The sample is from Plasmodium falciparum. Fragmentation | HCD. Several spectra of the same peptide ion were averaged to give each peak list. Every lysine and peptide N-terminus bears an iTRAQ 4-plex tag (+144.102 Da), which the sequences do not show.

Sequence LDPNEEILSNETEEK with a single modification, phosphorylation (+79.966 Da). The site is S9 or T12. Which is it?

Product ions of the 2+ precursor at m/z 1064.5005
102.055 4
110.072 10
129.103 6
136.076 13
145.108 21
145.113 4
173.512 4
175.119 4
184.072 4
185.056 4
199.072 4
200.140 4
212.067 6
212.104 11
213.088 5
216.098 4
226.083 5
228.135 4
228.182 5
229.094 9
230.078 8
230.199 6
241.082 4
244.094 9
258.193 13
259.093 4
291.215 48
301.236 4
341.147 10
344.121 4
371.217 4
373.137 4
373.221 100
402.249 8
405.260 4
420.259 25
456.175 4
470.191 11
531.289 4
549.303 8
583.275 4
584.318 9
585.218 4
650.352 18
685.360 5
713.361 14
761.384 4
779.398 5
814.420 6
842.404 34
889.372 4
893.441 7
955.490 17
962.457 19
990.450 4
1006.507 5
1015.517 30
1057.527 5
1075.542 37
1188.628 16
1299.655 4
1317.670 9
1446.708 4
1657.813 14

Ion evidence (y4 at 650.352, y5 at 779.398 and y6 at 893.441) fits S9, not T12. The peptide is LDPNEEILS[Phospho]NETEEK; the site is S9.

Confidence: near certain, 99%
Peak identities:
291.215,y1
420.259,y2
549.303,y3
650.352,y4
779.398,y5
893.441,y6
258.193,b1
373.221,b2
584.318,b4
713.361,b5
842.404,b6
955.490,b7
402.249,y2-H2O
531.289,y3-H2O
761.384,y5-H2O
962.457,y7-H3PO4
1075.542,y8-H3PO4
1188.628,y9-H3PO4
1317.670,y10-H3PO4
1446.708,y11-H3PO4
1657.813,y13-H3PO4
230.199,a1
685.360,a5
814.420,a6
1015.517,prec-H3PO4++
212.104,int. PN
213.088,int. DP
216.098,int. NE-CO
226.083,int. NE-H2O
241.082,int. EE-H2O
244.094,int. NE
259.093,int. EE
341.147,int. PNE
373.137,int. NEE
456.175,int. DPNE
470.191,int. PNEE
583.275,int. PNEEI
102.055,immonium E
145.108,intact tag